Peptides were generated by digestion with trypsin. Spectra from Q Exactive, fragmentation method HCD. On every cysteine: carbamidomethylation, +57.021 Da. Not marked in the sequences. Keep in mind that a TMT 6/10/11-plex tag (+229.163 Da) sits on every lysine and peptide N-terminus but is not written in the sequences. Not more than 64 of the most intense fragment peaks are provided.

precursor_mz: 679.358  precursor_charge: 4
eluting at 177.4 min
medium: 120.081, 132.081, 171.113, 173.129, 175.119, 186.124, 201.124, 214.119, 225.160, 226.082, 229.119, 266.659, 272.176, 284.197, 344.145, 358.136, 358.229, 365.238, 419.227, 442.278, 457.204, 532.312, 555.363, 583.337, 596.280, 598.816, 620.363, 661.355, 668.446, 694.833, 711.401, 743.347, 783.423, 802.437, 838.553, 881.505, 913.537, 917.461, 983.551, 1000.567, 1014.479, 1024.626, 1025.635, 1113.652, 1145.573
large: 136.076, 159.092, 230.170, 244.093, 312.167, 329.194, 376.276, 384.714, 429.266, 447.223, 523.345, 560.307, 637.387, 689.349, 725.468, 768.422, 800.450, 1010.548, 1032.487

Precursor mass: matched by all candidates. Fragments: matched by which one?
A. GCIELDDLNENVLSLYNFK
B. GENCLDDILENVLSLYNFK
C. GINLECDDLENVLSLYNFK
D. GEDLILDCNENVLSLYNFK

A.

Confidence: 99%
Peak assignments:
ion	m/z
b4	689.349
y1	376.276
b7	1032.487
b2	447.223
b3	560.307
y3	637.387
y2	523.345
imm Y	136.076
cleaved tag	230.170
y4	800.450
NE internal	244.093
a3	532.312
y6	1000.567
b6	917.461
b5	802.437
imm F	120.081
b8	1145.573
LS internal	201.124
LDD internal	344.145
a4	661.355
y3-17	620.363
a2	419.227
NEN internal	358.136
y4-17	783.423
y7	1113.652
NV-28 internal	186.124
LD internal	229.119
y5	913.537
NE-18 internal	226.082
LS-28 internal	173.129
NENV internal	457.204
b7-18	1014.479
NV internal	214.119